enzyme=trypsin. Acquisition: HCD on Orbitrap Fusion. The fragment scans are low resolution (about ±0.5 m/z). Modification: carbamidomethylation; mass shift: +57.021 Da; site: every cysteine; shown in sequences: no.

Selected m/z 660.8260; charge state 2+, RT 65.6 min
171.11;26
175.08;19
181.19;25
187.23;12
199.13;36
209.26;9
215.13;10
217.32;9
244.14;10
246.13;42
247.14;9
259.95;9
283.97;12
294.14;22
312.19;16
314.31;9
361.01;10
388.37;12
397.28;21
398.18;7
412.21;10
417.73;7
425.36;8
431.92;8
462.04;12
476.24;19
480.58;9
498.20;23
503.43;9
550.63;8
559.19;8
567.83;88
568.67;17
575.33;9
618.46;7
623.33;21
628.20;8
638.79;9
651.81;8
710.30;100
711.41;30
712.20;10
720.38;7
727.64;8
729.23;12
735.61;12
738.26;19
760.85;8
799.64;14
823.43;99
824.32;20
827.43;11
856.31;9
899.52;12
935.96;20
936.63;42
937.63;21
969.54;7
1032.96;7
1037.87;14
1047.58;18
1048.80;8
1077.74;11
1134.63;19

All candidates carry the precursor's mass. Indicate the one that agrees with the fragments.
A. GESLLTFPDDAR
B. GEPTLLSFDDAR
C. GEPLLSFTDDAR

B, sequence GEPTLLSFDDAR. Compare the matched b and y ions: 9 for A, 15 for B and 10 for C.

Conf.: secure
What each peak is:
* 175.08 = y1
* 187.23 = b2
* 246.13 = y2
* 283.97 = b3
* 361.01 = y3
* 412.21 = y7^2+
* 476.24 = y4
* 498.20 = b5
* 567.83 = y10^2+
* 623.33 = y5
* 651.81 = precursor-18^2+
* 710.30 = y6
* 711.41 = y6 M+1
* 823.43 = y7
* 824.32 = y7 M+1
* 827.43 = b8-18
* 936.63 = y8
* 937.63 = y8 M+1
* 1134.63 = y10